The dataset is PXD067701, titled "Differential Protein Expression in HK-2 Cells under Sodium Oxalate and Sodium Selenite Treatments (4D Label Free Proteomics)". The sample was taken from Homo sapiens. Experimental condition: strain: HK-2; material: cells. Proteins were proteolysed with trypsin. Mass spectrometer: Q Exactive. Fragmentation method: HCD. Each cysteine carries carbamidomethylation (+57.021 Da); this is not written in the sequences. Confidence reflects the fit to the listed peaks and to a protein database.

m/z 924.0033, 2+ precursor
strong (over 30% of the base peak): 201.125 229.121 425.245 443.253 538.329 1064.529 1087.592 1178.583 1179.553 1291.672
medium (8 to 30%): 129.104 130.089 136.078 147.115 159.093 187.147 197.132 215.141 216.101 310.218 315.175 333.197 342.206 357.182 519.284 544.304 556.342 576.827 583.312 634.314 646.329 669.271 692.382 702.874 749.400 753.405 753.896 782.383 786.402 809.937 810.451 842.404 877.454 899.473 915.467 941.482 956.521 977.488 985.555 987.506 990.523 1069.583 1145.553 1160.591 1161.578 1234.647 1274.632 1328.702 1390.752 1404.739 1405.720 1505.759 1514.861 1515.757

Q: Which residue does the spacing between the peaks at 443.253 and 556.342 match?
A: Difference 113.089, in line with leucine or isoleucine (L/I) (residue mass 113.084).

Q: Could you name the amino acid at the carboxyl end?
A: Lysine (K).

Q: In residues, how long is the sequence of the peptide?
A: Length: 15 residues.

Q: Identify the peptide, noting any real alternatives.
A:
* DILTLLNSTNKDWWK (confidence 0.99)

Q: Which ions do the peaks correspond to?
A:
147.115: y1
333.197: y2
519.284: y3
634.314: y4
977.488: y7
1064.529: y8
1178.583: y9
1291.672: y10
646.329: y10++
1404.739: y11
702.874: y11++
1505.759: y12
753.405: y12++
809.937: y13++
229.121: b2
342.206: b3
443.253: b4
556.342: b5
1328.702: b12
129.104: y1-H2O
130.089: y1-NH3
1274.632: y10-NH3
425.245: b4-H2O
538.329: b5-H2O
749.400: b13-NH3++
201.125: a2
915.467: precursor-NH3++
187.147: int. LT-CO
197.132: int. LT-H2O
215.141: int. LT
216.101: int. TN
159.093: immonium W

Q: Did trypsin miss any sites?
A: Uncut after K11; total 1.

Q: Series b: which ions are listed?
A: b2, b3, b4, b5 and b12.